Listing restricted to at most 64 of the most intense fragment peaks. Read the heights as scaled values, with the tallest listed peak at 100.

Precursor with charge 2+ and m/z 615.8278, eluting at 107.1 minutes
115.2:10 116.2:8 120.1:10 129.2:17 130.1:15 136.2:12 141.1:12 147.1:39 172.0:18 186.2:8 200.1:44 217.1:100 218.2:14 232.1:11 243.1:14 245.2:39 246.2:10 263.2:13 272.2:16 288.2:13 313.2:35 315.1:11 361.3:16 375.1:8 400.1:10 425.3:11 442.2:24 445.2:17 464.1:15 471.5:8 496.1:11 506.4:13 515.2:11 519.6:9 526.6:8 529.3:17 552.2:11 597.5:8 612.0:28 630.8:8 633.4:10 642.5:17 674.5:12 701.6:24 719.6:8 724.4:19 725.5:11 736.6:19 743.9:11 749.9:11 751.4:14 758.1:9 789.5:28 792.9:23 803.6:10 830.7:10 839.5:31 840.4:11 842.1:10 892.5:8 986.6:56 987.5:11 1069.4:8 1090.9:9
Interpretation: [Carbamyl]-GVLEFLEQRP, probable
Molecular formula: C55H87N15O17; Matched intensity: 20%; Backbone bonds with an ion: 7 of 9; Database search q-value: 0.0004; Order not fixed by the main ion series: G1-V2, R9-P10
Annotated peaks:
b2: 200.1
b3: 313.2
y6: 789.5
b4: 442.2
y4: 529.3
y5: 642.5
y2: 272.2
a6: 674.5
y3: 400.1
imm F: 120.1

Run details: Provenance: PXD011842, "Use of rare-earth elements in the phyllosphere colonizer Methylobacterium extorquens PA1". The sample material stems from Methylorubrum extorquens PA1. Sample details: strain: PA1; material: bacterial cells. Digestion was done with trypsin. Precursors were fragmented using HCD; instrument: Orbitrap Fusion. Fragment m/z values are accurate only to about 0.5.